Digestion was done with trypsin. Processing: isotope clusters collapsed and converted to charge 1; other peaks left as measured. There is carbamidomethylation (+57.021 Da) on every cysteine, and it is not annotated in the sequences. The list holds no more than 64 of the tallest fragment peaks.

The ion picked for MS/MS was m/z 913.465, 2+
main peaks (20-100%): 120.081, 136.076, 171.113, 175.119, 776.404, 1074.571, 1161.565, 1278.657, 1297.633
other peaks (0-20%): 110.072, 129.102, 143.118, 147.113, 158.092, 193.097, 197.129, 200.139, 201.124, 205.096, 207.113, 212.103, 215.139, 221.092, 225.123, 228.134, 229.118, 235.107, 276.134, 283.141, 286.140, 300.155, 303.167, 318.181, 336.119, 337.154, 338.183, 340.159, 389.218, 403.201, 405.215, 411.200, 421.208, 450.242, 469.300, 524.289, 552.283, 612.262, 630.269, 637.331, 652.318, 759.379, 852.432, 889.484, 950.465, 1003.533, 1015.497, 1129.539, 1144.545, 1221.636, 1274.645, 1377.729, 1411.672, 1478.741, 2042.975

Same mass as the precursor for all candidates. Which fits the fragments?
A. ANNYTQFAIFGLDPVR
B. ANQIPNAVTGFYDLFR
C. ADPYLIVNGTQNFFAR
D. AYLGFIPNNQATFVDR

D, i.e. AYLGFIPNNQATFVDR.

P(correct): 99%
Fragment annotation: 120.081 -> Imm-F, 136.076 -> Imm-Y, 158.092 -> y1-NH3, 175.119 -> y1, 207.113 -> a2, 235.107 -> b2, 318.181 -> int(LGF), 389.218 -> y3, 405.215 -> b4, 524.289 -> a5, 552.283 -> b5, 637.331 -> y5, 950.465 -> y8, 1144.545 -> y10-NH3, 1161.565 -> y10, 1274.645 -> y11, 1478.741 -> y13